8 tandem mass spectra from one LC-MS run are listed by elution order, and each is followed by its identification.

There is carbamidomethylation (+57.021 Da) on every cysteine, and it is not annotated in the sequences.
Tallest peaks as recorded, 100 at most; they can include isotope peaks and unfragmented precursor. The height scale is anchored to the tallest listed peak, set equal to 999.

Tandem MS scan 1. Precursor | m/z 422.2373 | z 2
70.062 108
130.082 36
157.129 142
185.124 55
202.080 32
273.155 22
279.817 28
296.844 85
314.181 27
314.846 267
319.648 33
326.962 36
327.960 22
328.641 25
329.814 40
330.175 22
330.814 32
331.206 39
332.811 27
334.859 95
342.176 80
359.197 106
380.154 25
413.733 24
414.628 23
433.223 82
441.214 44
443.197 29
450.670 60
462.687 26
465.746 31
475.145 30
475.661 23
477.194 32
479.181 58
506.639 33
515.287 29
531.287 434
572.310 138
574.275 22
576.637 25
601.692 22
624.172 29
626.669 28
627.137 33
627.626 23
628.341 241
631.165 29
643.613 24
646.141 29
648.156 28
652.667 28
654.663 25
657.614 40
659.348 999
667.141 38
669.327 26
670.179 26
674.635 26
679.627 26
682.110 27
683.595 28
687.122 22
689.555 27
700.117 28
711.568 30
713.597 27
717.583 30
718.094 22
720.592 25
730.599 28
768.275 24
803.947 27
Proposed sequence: AISGGVPSR
Confidence: 90%
Mods: none; Monoisotopic mass: 842.4610 Da; Matched intensity: 28%; Organism: Cuniculiplasma divulgatum
Interpreted peaks: y5 = 515.287; y6 = 572.310; y7 = 659.348; y7 2+ = 330.175; y3-NH3 = 342.176

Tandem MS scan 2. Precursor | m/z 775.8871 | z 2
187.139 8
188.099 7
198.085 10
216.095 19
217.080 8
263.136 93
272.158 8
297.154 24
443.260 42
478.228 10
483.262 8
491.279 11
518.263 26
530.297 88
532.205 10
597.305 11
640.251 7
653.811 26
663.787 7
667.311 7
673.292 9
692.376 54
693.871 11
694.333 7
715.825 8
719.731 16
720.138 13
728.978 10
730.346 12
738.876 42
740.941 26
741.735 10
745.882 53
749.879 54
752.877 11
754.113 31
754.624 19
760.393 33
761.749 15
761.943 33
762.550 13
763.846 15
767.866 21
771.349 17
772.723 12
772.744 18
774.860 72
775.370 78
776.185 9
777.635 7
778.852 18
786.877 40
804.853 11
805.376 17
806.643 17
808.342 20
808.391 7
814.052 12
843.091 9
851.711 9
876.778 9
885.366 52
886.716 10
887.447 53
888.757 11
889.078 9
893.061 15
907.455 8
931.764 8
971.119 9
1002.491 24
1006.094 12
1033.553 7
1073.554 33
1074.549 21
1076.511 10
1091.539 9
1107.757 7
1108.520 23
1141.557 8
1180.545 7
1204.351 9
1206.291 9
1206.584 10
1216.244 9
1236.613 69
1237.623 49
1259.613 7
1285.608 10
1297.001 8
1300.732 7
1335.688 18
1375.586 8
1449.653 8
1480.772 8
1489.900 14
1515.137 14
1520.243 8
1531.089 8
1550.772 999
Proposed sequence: NTVYSVIEDSPAQK
Confidence: 90%
Mods: none; Monoisotopic mass: 1549.7624 Da; Matched intensity: 51%; Organism: Cuniculiplasma divulgatum
Interpreted peaks: y4 = 443.260; y5 = 530.297; y8 = 887.447; y10 = 1073.554; y11 = 1236.613; y12 = 1335.688; b2 = 216.095; b4 = 478.228; b10 = 1108.520; b2-H2O = 198.085; b3-H2O = 297.154; b7-NH3 = 760.393; precursor = 1550.772; y10 M+1 = 1074.549; y11 M+1 = 1237.623

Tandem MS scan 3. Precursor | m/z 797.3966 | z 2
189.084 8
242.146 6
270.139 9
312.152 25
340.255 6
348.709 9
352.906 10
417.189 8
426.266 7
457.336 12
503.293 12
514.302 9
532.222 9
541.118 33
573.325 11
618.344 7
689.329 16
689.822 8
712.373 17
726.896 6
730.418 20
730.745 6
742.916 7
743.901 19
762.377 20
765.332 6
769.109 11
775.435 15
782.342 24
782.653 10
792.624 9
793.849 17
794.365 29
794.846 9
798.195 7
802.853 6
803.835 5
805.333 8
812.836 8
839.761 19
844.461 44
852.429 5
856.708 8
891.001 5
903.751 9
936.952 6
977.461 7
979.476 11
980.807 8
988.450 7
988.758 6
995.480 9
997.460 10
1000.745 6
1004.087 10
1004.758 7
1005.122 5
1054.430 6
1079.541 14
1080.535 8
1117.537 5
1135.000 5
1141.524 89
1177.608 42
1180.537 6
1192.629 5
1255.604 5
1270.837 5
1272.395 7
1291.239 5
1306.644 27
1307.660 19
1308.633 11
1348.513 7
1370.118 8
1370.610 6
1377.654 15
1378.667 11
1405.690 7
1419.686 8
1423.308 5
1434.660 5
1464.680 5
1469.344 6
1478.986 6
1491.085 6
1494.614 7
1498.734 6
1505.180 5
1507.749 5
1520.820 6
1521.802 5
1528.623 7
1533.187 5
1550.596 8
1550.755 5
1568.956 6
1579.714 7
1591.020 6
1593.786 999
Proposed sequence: TSVEDFANINSAGIR
Confidence: 90%
Mods: none; Monoisotopic mass: 1592.7794 Da; Matched intensity: 55%; Organism: Cuniculiplasma divulgatum
Interpreted peaks: y5 = 503.293; y7 = 730.418; y8 = 844.461; y12 = 1306.644; b2 = 189.084; b5 = 532.222; b9 = 977.461; b14 = 1419.686; precursor = 1593.786

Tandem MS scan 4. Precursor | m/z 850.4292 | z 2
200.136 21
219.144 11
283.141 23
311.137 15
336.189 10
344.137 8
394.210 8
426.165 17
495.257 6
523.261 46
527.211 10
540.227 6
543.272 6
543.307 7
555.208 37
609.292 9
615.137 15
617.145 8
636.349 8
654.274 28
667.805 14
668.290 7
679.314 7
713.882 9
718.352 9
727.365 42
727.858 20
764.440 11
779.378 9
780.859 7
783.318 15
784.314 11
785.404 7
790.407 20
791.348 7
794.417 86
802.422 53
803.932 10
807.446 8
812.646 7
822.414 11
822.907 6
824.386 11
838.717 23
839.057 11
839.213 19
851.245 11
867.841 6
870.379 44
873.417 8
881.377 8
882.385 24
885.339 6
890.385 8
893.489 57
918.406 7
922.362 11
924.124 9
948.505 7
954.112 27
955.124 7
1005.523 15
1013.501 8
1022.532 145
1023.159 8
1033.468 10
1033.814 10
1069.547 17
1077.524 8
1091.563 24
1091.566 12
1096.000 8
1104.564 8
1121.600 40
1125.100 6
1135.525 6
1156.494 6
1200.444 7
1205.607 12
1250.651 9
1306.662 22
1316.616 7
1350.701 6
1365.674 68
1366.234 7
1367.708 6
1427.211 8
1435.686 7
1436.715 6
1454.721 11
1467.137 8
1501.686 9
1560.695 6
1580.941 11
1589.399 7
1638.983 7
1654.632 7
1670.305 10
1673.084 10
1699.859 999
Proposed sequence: VFFTNSGTESVEAAIK
Confidence: 90%
Mods: none; Monoisotopic mass: 1698.8465 Da; Matched intensity: 45%; Organism: Cuniculiplasma divulgatum
Interpreted peaks: y11 = 1091.563; y12 = 1205.607; y13 = 1306.662; y14 2+ = 727.365; b3 = 394.210; b4 = 495.257; b5 = 609.292; y14-H2O = 1435.686; y14-NH3 = 1436.715; y14-H2O 2+ = 718.352; b6-NH3 = 679.314; precursor = 1699.859

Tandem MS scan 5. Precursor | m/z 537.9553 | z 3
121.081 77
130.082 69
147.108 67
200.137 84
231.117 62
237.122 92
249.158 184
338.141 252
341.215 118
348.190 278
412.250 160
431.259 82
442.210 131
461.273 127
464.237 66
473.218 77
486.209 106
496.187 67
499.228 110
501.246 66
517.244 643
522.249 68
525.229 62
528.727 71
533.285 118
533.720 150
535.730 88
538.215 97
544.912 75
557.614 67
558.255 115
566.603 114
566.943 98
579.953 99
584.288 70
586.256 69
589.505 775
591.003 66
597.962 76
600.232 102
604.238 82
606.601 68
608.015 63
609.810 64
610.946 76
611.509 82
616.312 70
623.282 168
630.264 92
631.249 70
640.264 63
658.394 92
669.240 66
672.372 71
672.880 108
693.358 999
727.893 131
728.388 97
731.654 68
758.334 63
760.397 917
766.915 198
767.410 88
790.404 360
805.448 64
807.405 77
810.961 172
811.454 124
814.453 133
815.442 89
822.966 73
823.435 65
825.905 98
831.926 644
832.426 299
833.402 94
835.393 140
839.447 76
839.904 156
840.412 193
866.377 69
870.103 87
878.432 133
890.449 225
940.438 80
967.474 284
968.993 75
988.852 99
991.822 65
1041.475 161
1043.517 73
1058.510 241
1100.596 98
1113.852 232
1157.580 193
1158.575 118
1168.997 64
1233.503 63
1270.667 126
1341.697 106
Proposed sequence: KVWETYFNLVQGK
Confidence: 90%
Mods: none; Monoisotopic mass: 1610.8457 Da; Matched intensity: 2%; Organism: Cuniculiplasma divulgatum
Interpreted peaks: y4 = 431.259; y6 = 658.394; y7 = 805.448; b6 = 807.405

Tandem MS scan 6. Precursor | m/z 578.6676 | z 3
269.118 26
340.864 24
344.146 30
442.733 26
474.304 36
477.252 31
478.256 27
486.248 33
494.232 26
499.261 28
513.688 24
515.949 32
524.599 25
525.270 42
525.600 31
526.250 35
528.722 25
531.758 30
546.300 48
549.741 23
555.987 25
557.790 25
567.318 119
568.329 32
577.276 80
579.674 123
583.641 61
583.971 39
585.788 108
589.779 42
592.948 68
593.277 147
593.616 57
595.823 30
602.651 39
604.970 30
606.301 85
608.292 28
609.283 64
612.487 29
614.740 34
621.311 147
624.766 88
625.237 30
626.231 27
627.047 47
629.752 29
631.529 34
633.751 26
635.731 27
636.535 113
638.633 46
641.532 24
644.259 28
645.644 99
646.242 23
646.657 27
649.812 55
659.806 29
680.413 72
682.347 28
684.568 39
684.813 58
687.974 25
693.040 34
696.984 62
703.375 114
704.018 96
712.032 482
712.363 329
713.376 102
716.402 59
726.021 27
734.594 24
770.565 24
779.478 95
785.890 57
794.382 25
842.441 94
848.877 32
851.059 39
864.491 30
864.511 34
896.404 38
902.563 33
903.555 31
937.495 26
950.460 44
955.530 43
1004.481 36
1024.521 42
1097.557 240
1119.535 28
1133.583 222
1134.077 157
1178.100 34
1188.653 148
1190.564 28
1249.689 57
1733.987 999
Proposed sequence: RPALEIVLTELHSGAK
Confidence: 90%
Mods: none; Monoisotopic mass: 1732.9836 Da; Matched intensity: 21%; Organism: Cuniculiplasma divulgatum
Interpreted peaks: y5 = 499.261; y8 = 842.441; y9 = 955.530; b5 = 567.318; b6 = 680.413; b7 = 779.478; y9-H2O = 937.495; precursor = 1733.987

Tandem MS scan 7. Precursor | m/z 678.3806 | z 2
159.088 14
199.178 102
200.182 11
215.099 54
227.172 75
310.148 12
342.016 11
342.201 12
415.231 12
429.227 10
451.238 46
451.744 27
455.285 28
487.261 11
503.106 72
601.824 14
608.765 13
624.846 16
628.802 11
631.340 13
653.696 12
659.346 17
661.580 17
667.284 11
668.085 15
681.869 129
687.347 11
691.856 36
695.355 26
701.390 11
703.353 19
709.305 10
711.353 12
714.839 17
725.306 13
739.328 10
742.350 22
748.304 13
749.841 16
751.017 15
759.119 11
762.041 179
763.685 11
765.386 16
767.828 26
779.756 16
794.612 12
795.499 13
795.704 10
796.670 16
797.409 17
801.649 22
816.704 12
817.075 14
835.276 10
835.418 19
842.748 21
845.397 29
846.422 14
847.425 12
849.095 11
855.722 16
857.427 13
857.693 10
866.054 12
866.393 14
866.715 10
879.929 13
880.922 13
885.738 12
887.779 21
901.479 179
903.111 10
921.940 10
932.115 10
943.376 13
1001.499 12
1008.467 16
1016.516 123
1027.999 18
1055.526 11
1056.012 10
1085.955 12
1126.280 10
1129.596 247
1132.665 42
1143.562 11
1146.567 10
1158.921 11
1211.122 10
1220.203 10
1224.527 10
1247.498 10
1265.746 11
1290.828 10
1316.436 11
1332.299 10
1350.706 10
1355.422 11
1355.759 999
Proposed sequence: IIIDPFLEGNPK
Confidence: 90%
Mods: none; Monoisotopic mass: 1354.7497 Da; Matched intensity: 53%
Interpreted peaks: y4 = 415.231; y8 = 901.479; y8 2+ = 451.238; y9 = 1016.516; y10 = 1129.596; b2 = 227.172; b4 = 455.285; a2 = 199.178; precursor = 1355.759; int(IID) = 342.201; a2 M+1 = 200.182; y8 2+ M+1 = 451.744

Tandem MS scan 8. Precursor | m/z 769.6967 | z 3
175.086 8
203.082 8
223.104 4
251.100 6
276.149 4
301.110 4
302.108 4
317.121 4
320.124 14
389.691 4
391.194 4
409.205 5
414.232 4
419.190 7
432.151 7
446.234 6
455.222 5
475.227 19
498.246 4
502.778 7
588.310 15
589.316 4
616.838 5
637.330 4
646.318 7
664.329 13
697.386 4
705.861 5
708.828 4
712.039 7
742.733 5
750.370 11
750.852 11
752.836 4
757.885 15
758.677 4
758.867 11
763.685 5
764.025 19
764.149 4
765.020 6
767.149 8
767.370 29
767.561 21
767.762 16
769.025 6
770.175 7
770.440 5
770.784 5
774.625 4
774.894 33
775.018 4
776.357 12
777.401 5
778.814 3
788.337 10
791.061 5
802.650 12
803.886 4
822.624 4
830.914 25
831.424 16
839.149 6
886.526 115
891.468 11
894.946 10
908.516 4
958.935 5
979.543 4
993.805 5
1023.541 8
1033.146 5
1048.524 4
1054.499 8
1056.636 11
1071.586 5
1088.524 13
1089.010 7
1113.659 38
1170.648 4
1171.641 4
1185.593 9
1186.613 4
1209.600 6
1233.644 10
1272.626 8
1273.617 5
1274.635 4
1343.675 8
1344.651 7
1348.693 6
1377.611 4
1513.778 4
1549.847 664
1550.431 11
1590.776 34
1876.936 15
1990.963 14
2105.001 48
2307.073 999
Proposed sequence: MANDSQFGLASYLFTEDNKR
Confidence: 90%
Mods: none; Monoisotopic mass: 2306.0637 Da; Matched intensity: 45%
Interpreted peaks: y7 2+ = 455.222; y9 = 1185.593; y10 = 1272.626; y11 = 1343.675; y13 = 1513.778; y14 2+ = 830.914; y15 2+ = 894.946; y17 = 1990.963; y18 = 2105.001; y19 2+ = 1088.524; b2 = 203.082; b4 = 432.151; precursor-H2O 3+ = 763.685; precursor-NH3 3+ = 764.025; precursor = 2307.073

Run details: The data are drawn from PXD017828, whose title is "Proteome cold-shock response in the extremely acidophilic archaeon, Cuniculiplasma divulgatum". Sampled organism(s): Cuniculiplasma divulgatum. Sample conditions: strain: S5 (JCM 30642T); material: cells; medium: modified DSMZ medium 88. Proteolysis: trypsin.